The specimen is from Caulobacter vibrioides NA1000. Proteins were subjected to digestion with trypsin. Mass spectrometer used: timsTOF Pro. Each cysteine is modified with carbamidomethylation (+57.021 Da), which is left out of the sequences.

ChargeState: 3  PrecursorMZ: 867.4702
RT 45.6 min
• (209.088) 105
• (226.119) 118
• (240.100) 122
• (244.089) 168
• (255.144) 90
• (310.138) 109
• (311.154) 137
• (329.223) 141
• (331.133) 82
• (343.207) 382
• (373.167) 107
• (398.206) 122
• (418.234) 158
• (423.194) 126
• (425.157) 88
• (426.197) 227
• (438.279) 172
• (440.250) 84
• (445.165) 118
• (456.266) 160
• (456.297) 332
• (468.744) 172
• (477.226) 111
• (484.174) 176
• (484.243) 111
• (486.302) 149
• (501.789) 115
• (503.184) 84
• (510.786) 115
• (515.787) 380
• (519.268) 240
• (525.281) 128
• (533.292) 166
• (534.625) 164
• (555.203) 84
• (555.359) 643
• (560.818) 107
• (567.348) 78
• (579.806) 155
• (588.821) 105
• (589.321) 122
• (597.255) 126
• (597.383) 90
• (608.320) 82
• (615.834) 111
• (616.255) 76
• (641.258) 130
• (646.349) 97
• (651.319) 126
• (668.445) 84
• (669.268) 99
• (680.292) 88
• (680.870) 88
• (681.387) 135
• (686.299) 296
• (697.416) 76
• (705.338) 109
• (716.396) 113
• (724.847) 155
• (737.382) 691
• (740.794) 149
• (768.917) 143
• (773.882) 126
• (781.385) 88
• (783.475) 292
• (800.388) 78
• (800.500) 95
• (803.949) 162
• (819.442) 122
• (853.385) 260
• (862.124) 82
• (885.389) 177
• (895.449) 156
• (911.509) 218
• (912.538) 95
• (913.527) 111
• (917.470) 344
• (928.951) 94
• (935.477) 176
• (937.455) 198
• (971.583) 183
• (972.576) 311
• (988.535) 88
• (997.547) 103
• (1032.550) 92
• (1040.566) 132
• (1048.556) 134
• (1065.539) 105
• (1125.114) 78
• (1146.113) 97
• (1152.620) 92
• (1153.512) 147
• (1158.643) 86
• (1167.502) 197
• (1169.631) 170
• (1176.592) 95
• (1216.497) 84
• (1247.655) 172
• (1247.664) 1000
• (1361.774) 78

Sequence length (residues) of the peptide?
Its length is 25 residues.

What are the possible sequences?
LPTPAGAEPTIQALAEEQDLVLAPR
Est. probability: 99%

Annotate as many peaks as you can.
1247.664	b(13)
737.382	b(8)
555.359	y(5)
343.207	y(3)
917.470	b(10)-H2O
456.297	y(4)
783.475	y(7)
426.197	internal PAGAE
935.477	b(10)
438.279	y(4)-H2O
1169.631	y(10)
456.266	y(8)(2+)
1048.556	b(11)
1040.566	y(9)
226.119	internal PAG
1032.550	y(19)(2+)
255.144	y(2)-NH3
988.535	y(18)-NH3(2+)
440.250	internal PTIQ
668.445	y(6)